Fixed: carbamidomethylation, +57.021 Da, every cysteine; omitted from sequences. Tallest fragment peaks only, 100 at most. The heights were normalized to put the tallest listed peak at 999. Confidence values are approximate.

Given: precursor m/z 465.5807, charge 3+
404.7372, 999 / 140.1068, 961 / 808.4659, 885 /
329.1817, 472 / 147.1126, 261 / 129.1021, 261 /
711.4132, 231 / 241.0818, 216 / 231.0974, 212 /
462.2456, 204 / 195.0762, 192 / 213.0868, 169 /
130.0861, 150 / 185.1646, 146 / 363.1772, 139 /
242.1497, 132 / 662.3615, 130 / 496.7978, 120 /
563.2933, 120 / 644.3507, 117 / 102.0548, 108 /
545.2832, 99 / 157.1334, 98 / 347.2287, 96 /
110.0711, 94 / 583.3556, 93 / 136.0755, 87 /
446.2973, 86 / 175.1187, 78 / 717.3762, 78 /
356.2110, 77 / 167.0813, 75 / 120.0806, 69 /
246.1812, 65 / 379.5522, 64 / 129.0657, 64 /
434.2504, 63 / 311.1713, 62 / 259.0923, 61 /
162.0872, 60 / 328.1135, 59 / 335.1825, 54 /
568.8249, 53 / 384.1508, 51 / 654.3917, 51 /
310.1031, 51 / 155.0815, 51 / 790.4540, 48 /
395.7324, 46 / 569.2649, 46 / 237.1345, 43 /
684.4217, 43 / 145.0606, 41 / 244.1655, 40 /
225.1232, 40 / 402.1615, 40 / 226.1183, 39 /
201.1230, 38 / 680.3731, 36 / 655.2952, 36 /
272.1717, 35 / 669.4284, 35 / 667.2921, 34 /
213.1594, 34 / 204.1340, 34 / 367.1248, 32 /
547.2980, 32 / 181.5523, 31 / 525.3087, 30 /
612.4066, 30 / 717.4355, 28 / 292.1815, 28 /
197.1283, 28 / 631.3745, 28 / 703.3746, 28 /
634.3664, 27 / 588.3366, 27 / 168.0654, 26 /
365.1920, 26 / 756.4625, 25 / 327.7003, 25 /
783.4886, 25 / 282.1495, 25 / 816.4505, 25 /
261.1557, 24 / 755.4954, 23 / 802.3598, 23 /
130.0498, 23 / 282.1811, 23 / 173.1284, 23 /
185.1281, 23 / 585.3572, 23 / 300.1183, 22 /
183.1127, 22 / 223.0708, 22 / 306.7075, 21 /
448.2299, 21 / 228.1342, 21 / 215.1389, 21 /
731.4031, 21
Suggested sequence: EESGK[+56.0262]PGAHVTVK, probable
Modifications: propionylation on K5; Formula: C60H99N17O21; Calculated mass: 1393.7201 Da; Precursor error: +0.1 ppm; Cleavages seen: 11 of 12; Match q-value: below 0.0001; Residues the ladder does not order: none
Ion assignments:
m/z 102.0548: a1
m/z 110.0711: Imm-H
m/z 129.0657: int. GA
m/z 129.1021: y1-18
m/z 130.0861: y1-17
m/z 145.0606: int. SG
m/z 147.1126: y1
m/z 155.0815: int. PG
m/z 173.1284: int. VT-28
m/z 183.1127: int. VT-18
m/z 201.1230: int. VT
m/z 215.1389: y4-17^2
m/z 226.1183: int. PGA
m/z 231.0974: a2
m/z 237.1345: int. HV
m/z 241.0818: b2-18
m/z 242.1497: int. GK[+56.0262]
m/z 246.1812: y2
m/z 259.0923: b2
m/z 282.1811: int. K[+56.0262]P
m/z 292.1815: y5^2
m/z 311.1713: int. SGK[+56.0262]-18
m/z 327.7003: y6^2
m/z 328.1135: b3-18
m/z 329.1817: int. SGK[+56.0262]
m/z 347.2287: y3
m/z 356.2110: y7^2
m/z 363.1772: int. PGAH
m/z 365.1920: int. GAHV
m/z 379.5522: y11^3
m/z 395.7324: y8-18^2
m/z 404.7372: y8^2
m/z 446.2973: y4
m/z 462.2456: int. PGAHV
m/z 496.7978: y9^2
m/z 525.3087: y10^2
m/z 563.2933: int. PGAHVT
m/z 568.8249: y11^2
m/z 583.3556: y5
m/z 654.3917: y6
m/z 667.2921: b6-17
m/z 711.4132: y7
m/z 790.4540: y8-18
m/z 808.4659: y8

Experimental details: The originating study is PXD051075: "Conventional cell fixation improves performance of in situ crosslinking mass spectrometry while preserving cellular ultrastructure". Organisms in this study: Escherichia coli and Homo sapiens. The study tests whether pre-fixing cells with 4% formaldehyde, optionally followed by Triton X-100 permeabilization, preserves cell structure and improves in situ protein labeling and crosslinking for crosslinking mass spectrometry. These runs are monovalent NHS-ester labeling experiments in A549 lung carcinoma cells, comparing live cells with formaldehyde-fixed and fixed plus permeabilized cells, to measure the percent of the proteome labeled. Cleaved with trypsin. How were the spectra acquired? On Orbitrap Eclipse, using HCD.